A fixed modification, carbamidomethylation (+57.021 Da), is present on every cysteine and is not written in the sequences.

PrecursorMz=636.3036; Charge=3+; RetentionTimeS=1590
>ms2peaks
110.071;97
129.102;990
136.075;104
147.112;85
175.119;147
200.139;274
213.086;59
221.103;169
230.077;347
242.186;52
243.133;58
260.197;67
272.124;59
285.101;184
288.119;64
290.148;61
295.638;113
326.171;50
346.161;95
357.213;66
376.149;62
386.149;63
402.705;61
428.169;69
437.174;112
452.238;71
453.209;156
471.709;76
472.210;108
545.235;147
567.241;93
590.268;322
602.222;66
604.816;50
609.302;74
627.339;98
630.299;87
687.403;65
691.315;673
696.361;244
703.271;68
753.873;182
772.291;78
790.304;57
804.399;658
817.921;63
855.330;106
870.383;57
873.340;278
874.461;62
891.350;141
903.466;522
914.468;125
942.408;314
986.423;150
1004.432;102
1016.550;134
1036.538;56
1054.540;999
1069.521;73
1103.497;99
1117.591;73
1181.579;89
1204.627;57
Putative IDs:
- M[Oxidation]HTSETSTIVITHYDR	very high
Mods: oxidation on M1
Molecular formula: C80H127N23O29S
Error: -0.1 ppm
Bond coverage: 13 of 15
From protein: Fe-S cluster assembly ATPase SufC (sufC, A0A2D3NC24)
Position in protein: 191-206
Precursor neutral mass: 1905.889 Da
Order not fixed by the main ion series: M1-H2, S4-E5
Interpreted peaks: 175.119 = y1 | 290.148 = y2 | 453.209 = y3 | 590.268 = y4 | 295.638 = y4^2 | 691.315 = y5 | 346.161 = y5^2 | 804.399 = y6 | 402.705 = y6^2 | 903.466 = y7 | 452.238 = y7^2 | 1016.550 = y8 | 1117.591 = y9 | 1204.627 = y10 | 285.101 = b2 | 386.149 = b3 | 602.222 = b5 | 703.271 = b6 | 790.304 = b7 | 891.350 = b8 | 1004.432 = b9 | 1103.497 = b10 | 221.103 = b2-64 | 772.291 = b7-18 | 873.340 = b8-18 | 437.174 = b8-18^2 | 986.423 = b9-18 | 630.299 = precursor-18^3 | 110.071 = imm. H | 136.075 = imm. Y

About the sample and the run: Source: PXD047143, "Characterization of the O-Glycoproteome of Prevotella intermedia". The specimen is from Prevotella intermedia ATCC 25611 = DSM 20706. Digestion: trypsin. Instrument for these spectra: Orbitrap Fusion Lumos.